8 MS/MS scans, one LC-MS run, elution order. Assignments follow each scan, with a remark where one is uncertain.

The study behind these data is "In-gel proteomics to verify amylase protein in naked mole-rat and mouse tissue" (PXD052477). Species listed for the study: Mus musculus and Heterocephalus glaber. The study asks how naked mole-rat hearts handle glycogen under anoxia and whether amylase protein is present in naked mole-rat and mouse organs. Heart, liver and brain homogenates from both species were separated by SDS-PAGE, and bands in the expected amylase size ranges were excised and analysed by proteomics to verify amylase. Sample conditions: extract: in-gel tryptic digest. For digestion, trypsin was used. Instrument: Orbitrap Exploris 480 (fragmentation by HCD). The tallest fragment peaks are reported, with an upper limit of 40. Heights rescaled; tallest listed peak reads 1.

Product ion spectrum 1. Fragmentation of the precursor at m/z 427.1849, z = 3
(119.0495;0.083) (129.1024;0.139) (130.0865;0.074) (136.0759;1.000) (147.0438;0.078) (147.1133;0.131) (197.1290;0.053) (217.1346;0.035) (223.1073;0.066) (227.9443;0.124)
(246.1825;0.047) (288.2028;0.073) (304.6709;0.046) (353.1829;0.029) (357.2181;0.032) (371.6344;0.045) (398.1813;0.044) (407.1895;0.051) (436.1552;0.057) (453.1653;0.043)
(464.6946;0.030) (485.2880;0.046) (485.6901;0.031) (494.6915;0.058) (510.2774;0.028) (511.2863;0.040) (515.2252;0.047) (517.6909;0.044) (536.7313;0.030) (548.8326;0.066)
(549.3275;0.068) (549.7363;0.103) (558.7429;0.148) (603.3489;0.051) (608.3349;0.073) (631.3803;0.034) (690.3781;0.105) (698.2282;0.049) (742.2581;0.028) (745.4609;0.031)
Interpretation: YSTDVSVDEVK + a calcium ion in place of two protons (+37.947 Da) (site open)
Confidence: 0.90
Runners-up: none in contention
Peak identities:
(119.0495;0.083) [?] (129.1024;0.139) [y(1)-H2O] (130.0865;0.074) [y(1)-NH3] (136.0759;1.000) [imm(Y)] (147.0438;0.078) [?] (147.1133;0.131) [y(1)] (197.1290;0.053) [?] (217.1346;0.035) [?] (223.1073;0.066) [a(2)] (227.9443;0.124) [?]
(246.1825;0.047) [y(2)] (288.2028;0.073) [?] (304.6709;0.046) [?] (353.1829;0.029) [?] (357.2181;0.032) [y(3)-H2O] (371.6344;0.045) [?] (398.1813;0.044) [y(7)-H2O++] (407.1895;0.051) [y(7)++] (436.1552;0.057) [?] (453.1653;0.043) [?]
(464.6946;0.030) [?] (485.2880;0.046) [?] (485.6901;0.031) [?] (494.6915;0.058) [?] (510.2774;0.028) [?] (511.2863;0.040) [?] (515.2252;0.047) [y(9)++] (517.6909;0.044) [?] (536.7313;0.030) [?] (548.8326;0.066) [?]
(549.3275;0.068) [?] (549.7363;0.103) [y(10)-H2O++] (558.7429;0.148) [y(10)++] (603.3489;0.051) [?] (608.3349;0.073) [?] (631.3803;0.034) [?] (690.3781;0.105) [?] (698.2282;0.049) [?] (742.2581;0.028) [?] (745.4609;0.031) [?]

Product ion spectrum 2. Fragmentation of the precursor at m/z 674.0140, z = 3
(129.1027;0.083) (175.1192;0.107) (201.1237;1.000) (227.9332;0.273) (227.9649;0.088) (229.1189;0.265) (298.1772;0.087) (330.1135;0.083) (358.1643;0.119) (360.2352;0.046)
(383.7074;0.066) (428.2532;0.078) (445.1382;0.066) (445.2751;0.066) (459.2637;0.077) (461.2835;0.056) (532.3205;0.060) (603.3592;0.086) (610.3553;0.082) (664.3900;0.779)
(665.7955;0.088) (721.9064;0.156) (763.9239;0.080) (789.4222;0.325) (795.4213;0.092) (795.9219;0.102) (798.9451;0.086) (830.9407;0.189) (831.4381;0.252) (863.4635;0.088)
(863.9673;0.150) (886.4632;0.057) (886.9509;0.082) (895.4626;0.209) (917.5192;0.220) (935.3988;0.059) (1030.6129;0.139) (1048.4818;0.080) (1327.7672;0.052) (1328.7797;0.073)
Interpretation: DIEAM[Oxidation]DPSILKGEAATGKR at M+2
Confidence: 0.99
Runners-up: none in contention
Mods: oxidation on M5
Theoretical neutral mass: 2017.0150 Da
Stretches of unproven order: D1-I2, P7-I9, G12-E13, G17-K18
Peak identities:
(129.1027;0.083) [?] (175.1192;0.107) [y(1)] (201.1237;1.000) [a(2)] (227.9332;0.273) [?] (227.9649;0.088) [?] (229.1189;0.265) [b(2)] (298.1772;0.087) [PSI internal] (330.1135;0.083) [?] (358.1643;0.119) [b(3)] (360.2352;0.046) [y(3)]
(383.7074;0.066) [?] (428.2532;0.078) [LKGE internal] (445.1382;0.066) [?] (445.2751;0.066) [?] (459.2637;0.077) [y(9)++] (461.2835;0.056) [y(4)] (532.3205;0.060) [y(5)] (603.3592;0.086) [y(6)] (610.3553;0.082) [?] (664.3900;0.779) [y(13)++]
(665.7955;0.088) [?] (721.9064;0.156) [y(14)++] (763.9239;0.080) [?] (789.4222;0.325) [y(8)] (795.4213;0.092) [y(15)++] (795.9219;0.102) [y(15)++ isotope] (798.9451;0.086) [y(16)-CH4SO++] (830.9407;0.189) [y(16)++] (831.4381;0.252) [y(16)++ isotope] (863.4635;0.088) [y(17)-CH4SO++]
(863.9673;0.150) [y(17)-CH4SO++ isotope] (886.4632;0.057) [y(17)-H2O++] (886.9509;0.082) [y(17)-NH3++] (895.4626;0.209) [y(17)++] (917.5192;0.220) [y(9)] (935.3988;0.059) [?] (1030.6129;0.139) [y(10)] (1048.4818;0.080) [?] (1327.7672;0.052) [y(13)] (1328.7797;0.073) [y(13) isotope]

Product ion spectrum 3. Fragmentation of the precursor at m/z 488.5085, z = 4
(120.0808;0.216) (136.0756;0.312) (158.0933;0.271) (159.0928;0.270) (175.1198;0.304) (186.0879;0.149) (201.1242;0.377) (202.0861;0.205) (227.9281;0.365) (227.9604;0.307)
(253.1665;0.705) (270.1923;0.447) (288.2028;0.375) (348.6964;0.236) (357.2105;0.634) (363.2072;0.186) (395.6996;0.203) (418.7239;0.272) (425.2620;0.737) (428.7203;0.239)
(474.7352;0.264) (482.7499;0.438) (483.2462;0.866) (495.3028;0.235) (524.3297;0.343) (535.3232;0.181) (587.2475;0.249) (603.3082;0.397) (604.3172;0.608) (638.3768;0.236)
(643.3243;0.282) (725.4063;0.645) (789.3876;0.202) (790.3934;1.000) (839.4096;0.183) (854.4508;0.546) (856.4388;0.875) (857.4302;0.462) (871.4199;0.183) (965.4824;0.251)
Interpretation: LRPQT[Dehydrated]YDLQESNVHLR
Confidence: 0.65
Runners-up: LRPQTYD[Dehydrated]LQESNVHLR (0.25)
The doubt is over which residue is modified.
Peak identities, taking the likeliest candidate:
(120.0808;0.216) [?] (136.0756;0.312) [imm(Y)] (158.0933;0.271) [y(1)-NH3] (159.0928;0.270) [?] (175.1198;0.304) [y(1)] (186.0879;0.149) [?] (201.1242;0.377) [?] (202.0861;0.205) [?] (227.9281;0.365) [?] (227.9604;0.307) [?]
(253.1665;0.705) [b(2)-NH3] (270.1923;0.447) [b(2)] (288.2028;0.375) [y(2)] (348.6964;0.236) [?] (357.2105;0.634) [?] (363.2072;0.186) [y(6)++] (395.6996;0.203) [?] (418.7239;0.272) [y(7)-H2O++] (425.2620;0.737) [y(3)] (428.7203;0.239) [b(7)++]
(474.7352;0.264) [?] (482.7499;0.438) [y(8)-H2O++] (483.2462;0.866) [y(8)-NH3++] (495.3028;0.235) [b(4)] (524.3297;0.343) [y(4)] (535.3232;0.181) [?] (587.2475;0.249) [PQT[Dehydrated]YD internal] (603.3082;0.397) [?] (604.3172;0.608) [?] (638.3768;0.236) [y(5)]
(643.3243;0.282) [?] (725.4063;0.645) [y(6)] (789.3876;0.202) [?] (790.3934;1.000) [?] (839.4096;0.183) [b(7)-NH3] (854.4508;0.546) [y(7)] (856.4388;0.875) [b(7)] (857.4302;0.462) [?] (871.4199;0.183) [?] (965.4824;0.251) [y(8)-NH3]

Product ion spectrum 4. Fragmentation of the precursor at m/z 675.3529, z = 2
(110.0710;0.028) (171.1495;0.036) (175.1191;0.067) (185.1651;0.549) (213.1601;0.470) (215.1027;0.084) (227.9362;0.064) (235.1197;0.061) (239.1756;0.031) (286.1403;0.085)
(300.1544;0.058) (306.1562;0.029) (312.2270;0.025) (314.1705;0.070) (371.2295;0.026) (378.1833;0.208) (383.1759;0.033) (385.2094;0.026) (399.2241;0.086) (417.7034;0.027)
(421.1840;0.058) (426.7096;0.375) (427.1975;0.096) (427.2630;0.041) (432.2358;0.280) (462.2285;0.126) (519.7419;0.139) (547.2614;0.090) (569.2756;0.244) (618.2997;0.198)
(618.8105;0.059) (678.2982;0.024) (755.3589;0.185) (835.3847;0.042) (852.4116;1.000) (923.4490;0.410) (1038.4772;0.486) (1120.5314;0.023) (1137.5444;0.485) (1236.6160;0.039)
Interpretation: LVVDAPHADWAR
Confidence: 0.99
Runners-up: none in contention
Mods: none
Theoretical neutral mass: 1348.6888 Da
Protein's organism: Heterocephalus glaber
Stretches of unproven order: W10-A11
Peak identities:
(110.0710;0.028) [imm(H)] (171.1495;0.036) [?] (175.1191;0.067) [y(1)] (185.1651;0.549) [a(2)] (213.1601;0.470) [b(2)] (215.1027;0.084) [VD internal] (227.9362;0.064) [?] (235.1197;0.061) [PH internal] (239.1756;0.031) [?] (286.1403;0.085) [VDA internal]
(300.1544;0.058) [?] (306.1562;0.029) [APH internal] (312.2270;0.025) [b(3)] (314.1705;0.070) [VVD internal] (371.2295;0.026) [?] (378.1833;0.208) [y(6)++] (383.1759;0.033) [?] (385.2094;0.026) [VVDA internal] (399.2241;0.086) [?] (417.7034;0.027) [y(7)-H2O++]
(421.1840;0.058) [DAPH internal] (426.7096;0.375) [y(7)++] (427.1975;0.096) [?] (427.2630;0.041) [?] (432.2358;0.280) [y(3)] (462.2285;0.126) [y(8)++] (519.7419;0.139) [y(9)++] (547.2614;0.090) [y(4)] (569.2756;0.244) [y(10)++] (618.2997;0.198) [y(5)]
(618.8105;0.059) [y(11)++] (678.2982;0.024) [PHADWA internal] (755.3589;0.185) [y(6)] (835.3847;0.042) [y(7)-NH3] (852.4116;1.000) [y(7)] (923.4490;0.410) [y(8)] (1038.4772;0.486) [y(9)] (1120.5314;0.023) [?] (1137.5444;0.485) [y(10)] (1236.6160;0.039) [y(11)]

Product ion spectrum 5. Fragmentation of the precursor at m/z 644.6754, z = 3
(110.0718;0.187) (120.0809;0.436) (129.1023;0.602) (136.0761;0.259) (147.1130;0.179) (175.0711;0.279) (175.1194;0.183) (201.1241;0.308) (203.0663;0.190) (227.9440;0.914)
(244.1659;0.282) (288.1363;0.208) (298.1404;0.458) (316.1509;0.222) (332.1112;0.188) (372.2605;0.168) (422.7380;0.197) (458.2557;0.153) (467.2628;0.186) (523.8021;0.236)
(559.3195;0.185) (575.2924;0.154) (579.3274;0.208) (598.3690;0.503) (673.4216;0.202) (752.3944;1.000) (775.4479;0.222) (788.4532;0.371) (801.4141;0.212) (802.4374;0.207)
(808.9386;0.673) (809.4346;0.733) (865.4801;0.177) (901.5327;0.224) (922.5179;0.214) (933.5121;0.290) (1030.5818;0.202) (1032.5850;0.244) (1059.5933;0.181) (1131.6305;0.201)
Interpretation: N[Deamidated]SLLSEDLEKVKNWQK
Confidence: 0.90
Runners-up: none in contention
Mods: deamidation on N1
Theoretical neutral mass: 1931.0000 Da
Stretches of unproven order: N1-S2, S5-L8, E9-K12, N13-Q15
Peak identities:
(110.0718;0.187) [?] (120.0809;0.436) [?] (129.1023;0.602) [y(1)-H2O] (136.0761;0.259) [?] (147.1130;0.179) [y(1)] (175.0711;0.279) [a(2)] (175.1194;0.183) [?] (201.1241;0.308) [?] (203.0663;0.190) [b(2)] (227.9440;0.914) [?]
(244.1659;0.282) [?] (288.1363;0.208) [?] (298.1404;0.458) [b(3)-H2O] (316.1509;0.222) [b(3)] (332.1112;0.188) [SED internal] (372.2605;0.168) [?] (422.7380;0.197) [?] (458.2557;0.153) [?] (467.2628;0.186) [?] (523.8021;0.236) [?]
(559.3195;0.185) [?] (575.2924;0.154) [y(4)] (579.3274;0.208) [?] (598.3690;0.503) [?] (673.4216;0.202) [?] (752.3944;1.000) [y(12)++] (775.4479;0.222) [?] (788.4532;0.371) [?] (801.4141;0.212) [?] (802.4374;0.207) [?]
(808.9386;0.673) [y(13)++] (809.4346;0.733) [y(13)++ isotope] (865.4801;0.177) [y(14)++] (901.5327;0.224) [?] (922.5179;0.214) [?] (933.5121;0.290) [?] (1030.5818;0.202) [?] (1032.5850;0.244) [?] (1059.5933;0.181) [y(8)] (1131.6305;0.201) [?]

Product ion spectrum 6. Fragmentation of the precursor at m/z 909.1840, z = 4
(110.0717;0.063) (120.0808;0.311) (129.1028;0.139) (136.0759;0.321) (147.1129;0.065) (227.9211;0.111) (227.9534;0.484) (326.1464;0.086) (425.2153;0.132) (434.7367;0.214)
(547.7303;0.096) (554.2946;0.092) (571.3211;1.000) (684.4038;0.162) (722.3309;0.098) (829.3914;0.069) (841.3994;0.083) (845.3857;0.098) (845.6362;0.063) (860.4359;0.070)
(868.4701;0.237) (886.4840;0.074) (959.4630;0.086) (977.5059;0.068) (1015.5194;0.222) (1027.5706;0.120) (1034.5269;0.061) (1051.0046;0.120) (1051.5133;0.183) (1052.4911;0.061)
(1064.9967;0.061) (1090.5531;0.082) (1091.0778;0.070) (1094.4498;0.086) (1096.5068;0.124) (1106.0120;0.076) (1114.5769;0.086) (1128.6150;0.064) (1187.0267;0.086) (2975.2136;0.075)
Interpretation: MSM[Oxidation]KEVDEQMLNVQNKNSSYFVEW[Oxidation]IPNNVK
Confidence: 0.20
Runners-up: M[Oxidation]SMKEVDEQMLNVQNKNSSYFVEW[Oxidation]IPNNVK (0.15)
The doubt is over which residue is modified.
Peak identities, taking the likeliest candidate:
(110.0717;0.063) [?] (120.0808;0.311) [imm(F)] (129.1028;0.139) [y(1)-H2O] (136.0759;0.321) [imm(Y)] (147.1129;0.065) [y(1)] (227.9211;0.111) [?] (227.9534;0.484) [?] (326.1464;0.086) [PNN internal] (425.2153;0.132) [PNNV internal] (434.7367;0.214) [?]
(547.7303;0.096) [b(9)++] (554.2946;0.092) [y(5)-NH3] (571.3211;1.000) [y(5)] (684.4038;0.162) [y(6)] (722.3309;0.098) [b(6)] (829.3914;0.069) [?] (841.3994;0.083) [?] (845.3857;0.098) [?] (845.6362;0.063) [?] (860.4359;0.070) [?]
(868.4701;0.237) [?] (886.4840;0.074) [y(7)] (959.4630;0.086) [?] (977.5059;0.068) [?] (1015.5194;0.222) [y(8)] (1027.5706;0.120) [?] (1034.5269;0.061) [?] (1051.0046;0.120) [?] (1051.5133;0.183) [?] (1052.4911;0.061) [?]
(1064.9967;0.061) [?] (1090.5531;0.082) [?] (1091.0778;0.070) [?] (1094.4498;0.086) [b(9)] (1096.5068;0.124) [b(19)-H2O++] (1106.0120;0.076) [?] (1114.5769;0.086) [y(9)] (1128.6150;0.064) [?] (1187.0267;0.086) [b(20)++] (2975.2136;0.075) [?]

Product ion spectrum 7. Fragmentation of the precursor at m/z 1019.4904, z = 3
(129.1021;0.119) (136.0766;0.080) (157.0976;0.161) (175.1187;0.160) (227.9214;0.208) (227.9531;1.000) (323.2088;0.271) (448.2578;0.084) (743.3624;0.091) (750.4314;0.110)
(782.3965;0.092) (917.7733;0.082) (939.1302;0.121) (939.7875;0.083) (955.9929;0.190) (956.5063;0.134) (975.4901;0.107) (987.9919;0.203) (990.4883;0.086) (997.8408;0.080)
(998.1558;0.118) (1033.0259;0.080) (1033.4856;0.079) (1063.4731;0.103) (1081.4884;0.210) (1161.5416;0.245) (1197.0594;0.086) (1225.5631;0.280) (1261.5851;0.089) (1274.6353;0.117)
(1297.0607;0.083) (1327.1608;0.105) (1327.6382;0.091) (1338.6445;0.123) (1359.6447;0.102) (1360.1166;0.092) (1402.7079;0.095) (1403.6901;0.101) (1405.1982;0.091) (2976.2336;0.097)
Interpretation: SPGPPVEEGSGSPPKWQIGEQEFEALM[Oxidation]R at M+1
Confidence: 0.55
Runners-up: SPGPPVEEGSGSPPKWQ[Deamidated]IGEQEFEALM[Oxidation]R (0.05)
Either deamidation, or the instrument picked a heavier isotope.
Peak identities, taking the likeliest candidate:
(129.1021;0.119) [?] (136.0766;0.080) [?] (157.0976;0.161) [a(2)] (175.1187;0.160) [y(1)] (227.9214;0.208) [?] (227.9531;1.000) [?] (323.2088;0.271) [PPK internal] (448.2578;0.084) [PGPPV internal] (743.3624;0.091) [?] (750.4314;0.110) [PPKWQI internal]
(782.3965;0.092) [y(6)] (917.7733;0.082) [?] (939.1302;0.121) [?] (939.7875;0.083) [?] (955.9929;0.190) [y(16)-CH4SO++] (956.5063;0.134) [?] (975.4901;0.107) [y(8)-CH4SO] (987.9919;0.203) [y(16)++] (990.4883;0.086) [?] (997.8408;0.080) [?]
(998.1558;0.118) [?] (1033.0259;0.080) [?] (1033.4856;0.079) [?] (1063.4731;0.103) [b(12)-H2O] (1081.4884;0.210) [b(12)] (1161.5416;0.245) [?] (1197.0594;0.086) [?] (1225.5631;0.280) [y(10)] (1261.5851;0.089) [?] (1274.6353;0.117) [?]
(1297.0607;0.083) [?] (1327.1608;0.105) [?] (1327.6382;0.091) [?] (1338.6445;0.123) [y(11)] (1359.6447;0.102) [?] (1360.1166;0.092) [?] (1402.7079;0.095) [y(12)-CH4SO] (1403.6901;0.101) [b(15)] (1405.1982;0.091) [?] (2976.2336;0.097) [?]

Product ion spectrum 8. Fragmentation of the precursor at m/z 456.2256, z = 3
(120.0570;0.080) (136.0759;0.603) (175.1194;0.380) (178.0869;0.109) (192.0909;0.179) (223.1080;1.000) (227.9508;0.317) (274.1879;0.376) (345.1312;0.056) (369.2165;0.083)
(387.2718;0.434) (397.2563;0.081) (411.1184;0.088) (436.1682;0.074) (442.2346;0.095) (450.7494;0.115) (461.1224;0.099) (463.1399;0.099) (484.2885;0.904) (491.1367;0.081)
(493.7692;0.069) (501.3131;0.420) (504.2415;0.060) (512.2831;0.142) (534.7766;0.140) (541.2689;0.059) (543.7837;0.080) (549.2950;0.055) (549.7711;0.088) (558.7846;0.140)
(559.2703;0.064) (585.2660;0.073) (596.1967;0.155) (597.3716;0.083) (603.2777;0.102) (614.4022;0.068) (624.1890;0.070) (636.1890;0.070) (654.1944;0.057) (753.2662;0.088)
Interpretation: SYESYVLNIVR, carrying an aluminium ion in place of three protons (+23.958 Da) at an undetermined site
Confidence: 0.90
Runners-up: none in contention
Peak identities:
(120.0570;0.080) [?] (136.0759;0.603) [imm(Y)] (175.1194;0.380) [y(1)] (178.0869;0.109) [?] (192.0909;0.179) [?] (223.1080;1.000) [a(2)] (227.9508;0.317) [?] (274.1879;0.376) [y(2)] (345.1312;0.056) [?] (369.2165;0.083) [?]
(387.2718;0.434) [y(3)] (397.2563;0.081) [?] (411.1184;0.088) [?] (436.1682;0.074) [?] (442.2346;0.095) [?] (450.7494;0.115) [?] (461.1224;0.099) [?] (463.1399;0.099) [a(4)] (484.2885;0.904) [y(4)-NH3] (491.1367;0.081) [b(4)]
(493.7692;0.069) [?] (501.3131;0.420) [y(4)] (504.2415;0.060) [?] (512.2831;0.142) [?] (534.7766;0.140) [?] (541.2689;0.059) [?] (543.7837;0.080) [?] (549.2950;0.055) [?] (549.7711;0.088) [?] (558.7846;0.140) [y(9)++]
(559.2703;0.064) [?] (585.2660;0.073) [?] (596.1967;0.155) [?] (597.3716;0.083) [y(5)-NH3] (603.2777;0.102) [?] (614.4022;0.068) [y(5)] (624.1890;0.070) [?] (636.1890;0.070) [b(5)-H2O] (654.1944;0.057) [b(5)] (753.2662;0.088) [b(6)]